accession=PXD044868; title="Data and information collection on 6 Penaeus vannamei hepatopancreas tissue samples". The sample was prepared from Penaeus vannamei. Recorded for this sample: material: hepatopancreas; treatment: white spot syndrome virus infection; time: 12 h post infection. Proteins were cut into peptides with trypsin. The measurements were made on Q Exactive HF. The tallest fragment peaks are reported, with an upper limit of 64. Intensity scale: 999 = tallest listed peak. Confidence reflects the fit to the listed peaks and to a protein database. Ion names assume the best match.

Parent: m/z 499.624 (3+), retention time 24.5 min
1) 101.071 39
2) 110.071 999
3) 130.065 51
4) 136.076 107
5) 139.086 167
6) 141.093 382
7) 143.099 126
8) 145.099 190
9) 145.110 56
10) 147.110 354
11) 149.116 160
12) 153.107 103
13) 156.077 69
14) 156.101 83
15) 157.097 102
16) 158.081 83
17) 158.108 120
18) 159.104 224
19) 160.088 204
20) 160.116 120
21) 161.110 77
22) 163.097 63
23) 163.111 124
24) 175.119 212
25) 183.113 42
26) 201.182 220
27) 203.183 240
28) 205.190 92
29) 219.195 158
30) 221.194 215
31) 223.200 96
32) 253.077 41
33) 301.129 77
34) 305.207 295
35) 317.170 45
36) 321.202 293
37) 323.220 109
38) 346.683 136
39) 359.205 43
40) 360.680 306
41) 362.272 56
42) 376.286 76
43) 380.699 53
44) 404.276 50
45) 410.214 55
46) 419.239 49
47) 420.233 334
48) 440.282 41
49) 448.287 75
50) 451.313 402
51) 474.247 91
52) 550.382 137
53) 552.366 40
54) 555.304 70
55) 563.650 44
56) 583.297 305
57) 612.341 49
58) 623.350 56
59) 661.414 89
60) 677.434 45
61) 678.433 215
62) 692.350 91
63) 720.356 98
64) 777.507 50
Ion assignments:
immonium H 110.071
y1 451.313
b1 420.233
b3(2+) 360.680
b2 583.297
tag ion 305.207
y3 678.433
y2 550.382
immonium Y 136.076
b3 720.356
a3 692.350
b5(2+) 474.247
y3-NH3 661.414
a2 555.304
b4(2+) 410.214
y4 777.507
immonium Q 101.071
Plausible peptides:
* (itraq8)-DYHVQVK(itraq8), 0.99
PTMs: an iTRAQ 8-plex tag on the N-terminus and an iTRAQ 8-plex tag on K7
Chemical formula: C54[13C]14H109N17[15N]2O18
Precursor neutral mass: 1495.850 Da